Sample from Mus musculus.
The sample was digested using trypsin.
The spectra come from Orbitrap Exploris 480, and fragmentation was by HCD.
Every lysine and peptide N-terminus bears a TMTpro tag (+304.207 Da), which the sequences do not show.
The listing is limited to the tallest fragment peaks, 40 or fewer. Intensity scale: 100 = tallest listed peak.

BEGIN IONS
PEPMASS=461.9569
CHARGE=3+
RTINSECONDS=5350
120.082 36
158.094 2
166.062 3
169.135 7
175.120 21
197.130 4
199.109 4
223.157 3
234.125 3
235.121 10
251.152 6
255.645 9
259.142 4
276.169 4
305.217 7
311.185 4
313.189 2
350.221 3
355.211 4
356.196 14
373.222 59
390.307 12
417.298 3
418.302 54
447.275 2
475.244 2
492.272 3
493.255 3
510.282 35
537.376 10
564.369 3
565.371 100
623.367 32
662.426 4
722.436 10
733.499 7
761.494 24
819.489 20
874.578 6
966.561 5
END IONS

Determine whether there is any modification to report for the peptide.
No modifications to list.

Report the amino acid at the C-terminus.
It is arginine (R).

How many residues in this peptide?
9 amino acid residues.

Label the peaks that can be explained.
y(1) 175.120
y(2) 276.169
y(3) 373.222
y(4) 510.282
y(4)^2 255.645
y(5) 623.367
y(6) 722.436
y(7) 819.489
y(8) 966.561
b(1) 418.302
b(2) 565.371
b(3) 662.426
b(4) 761.494
b(5) 874.578
y(1)-NH3 158.094
y(2)-NH3 259.142
y(3)-H2O 355.211
y(3)-NH3 356.196
y(4)-H2O 492.272
y(4)-NH3 493.255
a(1) 390.307
a(2) 537.376
a(4) 733.499
internal PV-CO 169.135
internal PV 197.130
internal PT 199.109
internal LH-CO 223.157
internal HP 235.121
internal LH 251.152
internal VLH 350.221
internal PVLH 447.275
Imm-F 120.082
intact tag 305.217

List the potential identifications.
LFPVLHPTR, 99%

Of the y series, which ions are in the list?
y1, y2, y3, y4, y5, y6, y7 and y8.

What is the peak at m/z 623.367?
The ion y(5) gives the peak at m/z 623.367; it corresponds to the last 5 residues (LHPTR), charge 1+.

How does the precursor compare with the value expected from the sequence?
Using the theoretical m/z of 461.9526, one obtains an error of +9.4 ppm.